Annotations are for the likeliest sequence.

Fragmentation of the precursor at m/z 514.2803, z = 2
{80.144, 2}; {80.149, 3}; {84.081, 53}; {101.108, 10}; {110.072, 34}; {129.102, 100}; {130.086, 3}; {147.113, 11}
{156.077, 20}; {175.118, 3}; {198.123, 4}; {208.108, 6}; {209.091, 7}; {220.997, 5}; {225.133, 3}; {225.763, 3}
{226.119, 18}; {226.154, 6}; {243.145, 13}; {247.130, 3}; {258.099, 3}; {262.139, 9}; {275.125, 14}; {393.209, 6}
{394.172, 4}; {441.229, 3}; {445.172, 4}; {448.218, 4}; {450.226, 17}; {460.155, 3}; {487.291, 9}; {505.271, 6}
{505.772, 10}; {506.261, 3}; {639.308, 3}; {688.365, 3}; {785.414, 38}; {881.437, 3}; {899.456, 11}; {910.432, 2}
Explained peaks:
84.081	imm(K-17)
101.108	a1
129.102	y1-18
130.086	y1-17
147.113	y1
225.133	b2-18
226.119	b2-17
243.145	b2
262.139	y2
393.209	y7(2+)
441.229	b8(2+)
450.226	y8(2+)
487.291	y4
505.271	prec-18(2+)
505.772	prec-17(2+)
639.308	int(PSNPKD)
688.365	y6
785.414	y7
881.437	b8
899.456	y8
Proposed peptides:
1) KNPSNPKDK, 99%
Molecular formula: C43H74N14O15 | Calculated monoisotopic mass: 1026.5458 Da | Precursor mass error: +0.2 ppm | Explained intensity: 71% | From protein: Transcriptional regulator QRICH1 (QRICH1, Q2TAL8) | Location: 656-664 | Protein's organism: Homo sapiens | Neutral mass: 1026.546 Da

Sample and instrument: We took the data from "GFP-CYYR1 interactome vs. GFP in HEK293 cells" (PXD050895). Sample species: Homo sapiens. Recorded for this sample: strain: HEK293; material: cell lysate; extract: GFP-Trap affinity pull-down. Proteins were digested with trypsin. Acquisition: HCD on Q Exactive HF-X.